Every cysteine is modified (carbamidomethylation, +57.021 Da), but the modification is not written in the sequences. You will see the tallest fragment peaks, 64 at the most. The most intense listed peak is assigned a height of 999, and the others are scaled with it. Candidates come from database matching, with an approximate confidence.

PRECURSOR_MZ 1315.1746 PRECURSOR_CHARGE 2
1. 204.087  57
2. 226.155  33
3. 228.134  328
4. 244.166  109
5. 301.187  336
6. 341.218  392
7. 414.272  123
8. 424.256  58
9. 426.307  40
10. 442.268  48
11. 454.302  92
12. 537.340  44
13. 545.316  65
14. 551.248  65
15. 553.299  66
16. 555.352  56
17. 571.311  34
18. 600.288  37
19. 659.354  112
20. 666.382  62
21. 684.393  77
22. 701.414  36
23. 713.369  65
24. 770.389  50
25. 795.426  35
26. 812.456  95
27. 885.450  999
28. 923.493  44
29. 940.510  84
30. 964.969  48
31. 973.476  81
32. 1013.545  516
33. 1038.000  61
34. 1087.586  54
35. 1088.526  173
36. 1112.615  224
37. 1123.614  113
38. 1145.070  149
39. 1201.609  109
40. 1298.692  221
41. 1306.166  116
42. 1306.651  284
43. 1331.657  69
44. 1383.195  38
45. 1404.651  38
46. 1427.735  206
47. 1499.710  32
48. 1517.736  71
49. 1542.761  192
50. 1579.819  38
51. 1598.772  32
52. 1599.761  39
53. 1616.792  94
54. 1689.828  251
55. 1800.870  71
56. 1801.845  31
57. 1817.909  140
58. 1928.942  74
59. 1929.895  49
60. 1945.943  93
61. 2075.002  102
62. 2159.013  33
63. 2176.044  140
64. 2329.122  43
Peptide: LNILTEQQFDEWVKPENMLGPK
Confidence: confident
Modifications: none
Formula: C119H185N29O36S
Calculated mass: 2628.3258 Da
Mass error: +3.4 ppm
Backbone bonds with an ion: 18 of 21
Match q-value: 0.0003
From protein: fumarate hydratase (PSYICH_LOCUS5614, A0A9P0GC51)
Protein's organism: Psylliodes chrysocephalus
Measured neutral mass: 2628.335 Da
Stretches of unproven order: L1-N2, P15-E16, P21-K22
Peak labels: 226.155 [y2-H2O], 228.134 [b2], 244.166 [y2], 301.187 [y3], 341.218 [b3], 414.272 [y4], 426.307 [a4], 442.268 [internal NILT], 454.302 [b4], 537.340 [b5-H2O], 545.316 [y5], 555.352 [b5], 659.354 [y6], 666.382 [b6-H2O], 684.393 [b6], 770.389 [y7-H2O], 795.426 [b7-NH3], 812.456 [b7], 885.450 [y8], 923.493 [b8-NH3], 940.510 [b8], 964.969 [y16-NH3^2], 973.476 [y16^2], 1013.545 [y9], 1038.000 [y17^2], 1087.586 [b9], 1088.526 [y18^2], 1112.615 [y10], 1145.070 [y19^2], 1201.609 [y20^2], 1298.692 [y11], 1306.166 [precursor-H2O^2], 1306.651 [precursor-NH3^2], 1331.657 [b11], 1427.735 [y12], 1499.710 [b12-H2O], 1517.736 [b12], 1542.761 [y13], 1598.772 [b13-H2O], 1599.761 [b13-NH3], 1616.792 [b13], 1689.828 [y14], 1800.870 [y15-NH3], 1945.943 [y16], 2075.002 [y17], 2159.013 [y18-NH3], 2176.044 [y18]

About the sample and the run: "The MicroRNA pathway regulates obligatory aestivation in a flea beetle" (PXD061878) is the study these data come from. Organism: Psylliodes chrysocephalus. Sample details: material: whole body, adult females (pool of 4). The peptides come from proteins digested with trypsin. Fragmentation by HCD; spectra measured on Q Exactive.